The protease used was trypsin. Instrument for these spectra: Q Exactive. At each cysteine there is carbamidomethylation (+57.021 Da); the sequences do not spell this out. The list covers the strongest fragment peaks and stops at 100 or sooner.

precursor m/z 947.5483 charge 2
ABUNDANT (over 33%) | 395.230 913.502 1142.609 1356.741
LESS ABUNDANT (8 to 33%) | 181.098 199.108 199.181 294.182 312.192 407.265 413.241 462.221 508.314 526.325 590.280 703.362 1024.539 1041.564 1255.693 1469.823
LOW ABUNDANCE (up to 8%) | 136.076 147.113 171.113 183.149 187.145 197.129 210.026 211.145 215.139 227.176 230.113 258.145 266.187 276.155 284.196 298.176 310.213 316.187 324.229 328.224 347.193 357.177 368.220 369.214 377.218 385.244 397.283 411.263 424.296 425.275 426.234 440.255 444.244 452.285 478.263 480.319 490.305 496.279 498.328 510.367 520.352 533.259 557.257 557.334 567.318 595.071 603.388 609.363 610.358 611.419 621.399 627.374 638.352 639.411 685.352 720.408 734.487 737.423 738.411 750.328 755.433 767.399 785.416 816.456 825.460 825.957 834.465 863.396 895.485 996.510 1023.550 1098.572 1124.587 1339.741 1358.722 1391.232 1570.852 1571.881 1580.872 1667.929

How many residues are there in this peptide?
The peptide has 18 residues.

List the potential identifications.
LLPTITITQPILGADAEK
P(correct): 99%

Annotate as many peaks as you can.
y(1): 147.113
y(2): 276.155
y(3): 347.193
y(4): 462.221
y(5): 533.259
y(6): 590.280
y(7): 703.362
y(8): 816.456
y(9): 913.502
y(10): 1041.564
y(11): 1142.609
y(12): 1255.693
y(13): 1356.741
y(14): 1469.823
y(16): 1667.929
y(16)++: 834.465
b(2): 227.176
b(3): 324.229
b(4): 425.275
b(6): 639.411
y(2)-H2O: 258.145
y(7)-H2O: 685.352
y(9)-H2O: 895.485
y(10)-H2O: 1023.550
y(10)-NH3: 1024.539
y(11)-H2O: 1124.587
y(16)-H2O++: 825.460
y(16)-NH3++: 825.957
b(4)-H2O: 407.265
b(5)-H2O: 520.352
b(6)-H2O: 621.399
b(7)-H2O: 734.487
a(2): 199.181
a(4): 397.283
a(6): 611.419
int LG: 171.113
int PT-H2O: 181.098
int LP-CO: 183.149
int TI-CO: 187.145
int TI-H2O: 197.129
int PT: 199.108
int LP: 211.145
int TI: 215.139
int TQ: 230.113
int ILG: 284.196
int LPT-H2O: 294.182
int TIT-H2O: 298.176
int ITI-H2O: 310.213
int LPT: 312.192
int TIT: 316.187
int ITI: 328.224
int LGAD: 357.177
int PTIT: 413.241
int ITQP: 440.255
int TITQ: 444.244
int QPIL: 452.285
int PTITI: 526.325
int PILGAD: 567.318
int PTITIT: 627.374